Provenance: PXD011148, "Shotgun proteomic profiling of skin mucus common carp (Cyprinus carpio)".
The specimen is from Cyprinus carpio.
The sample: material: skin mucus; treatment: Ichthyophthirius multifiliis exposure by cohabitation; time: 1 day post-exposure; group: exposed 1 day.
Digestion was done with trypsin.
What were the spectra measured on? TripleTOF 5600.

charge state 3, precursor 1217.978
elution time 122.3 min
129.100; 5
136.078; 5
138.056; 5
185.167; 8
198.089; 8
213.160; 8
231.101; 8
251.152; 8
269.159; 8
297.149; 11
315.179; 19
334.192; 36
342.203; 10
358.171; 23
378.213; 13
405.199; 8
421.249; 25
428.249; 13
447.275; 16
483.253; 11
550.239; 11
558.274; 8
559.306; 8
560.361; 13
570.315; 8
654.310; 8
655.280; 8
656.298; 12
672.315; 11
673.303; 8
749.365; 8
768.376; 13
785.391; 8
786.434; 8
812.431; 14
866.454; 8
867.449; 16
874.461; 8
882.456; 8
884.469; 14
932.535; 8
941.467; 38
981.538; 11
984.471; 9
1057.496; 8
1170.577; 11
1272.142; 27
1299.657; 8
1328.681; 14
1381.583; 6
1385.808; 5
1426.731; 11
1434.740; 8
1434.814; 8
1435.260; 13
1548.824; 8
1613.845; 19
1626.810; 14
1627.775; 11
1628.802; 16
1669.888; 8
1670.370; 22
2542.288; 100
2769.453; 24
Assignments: 421.249 is y3 +VFR | 812.431 is y6 +LYD | 941.467 is y7 +E | 1426.731 is y11 | 1626.810 is y13 +AE | 984.471 is y16(2+) +PED | 2542.288 is y21 | 428.249 is b4 | 672.315 is b6 +ED | 785.391 is b7 +L | 884.469 is b8 +V | 198.089 is b2-H2O | 654.310 is b6-H2O | 768.376 is b7-NH3 | 866.454 is b8-H2O | 867.449 is b8-NH3 | 342.203 is internal VLE | 136.078 is Y immonium
ID: NTVLEDLVLIPVHIKPEDAEKELDELYDVFR
Probability: 90%
Mods: none
Chemical formula: C166H263N39O53
Calculated monoisotopic mass: 3650.9083 Da
Intensity explained: 38%
Cleavages seen: 11 of 30
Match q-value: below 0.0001
Protein match: Deoxyribonuclease (LOC122141485, A0A9Q9XN65)
Position in protein: 137-167
Order not fixed by the main ion series: N1-L4, E5-D6, P11-K15, P16-D18, A19-E20, K21-D24, L26-D28, V29-R31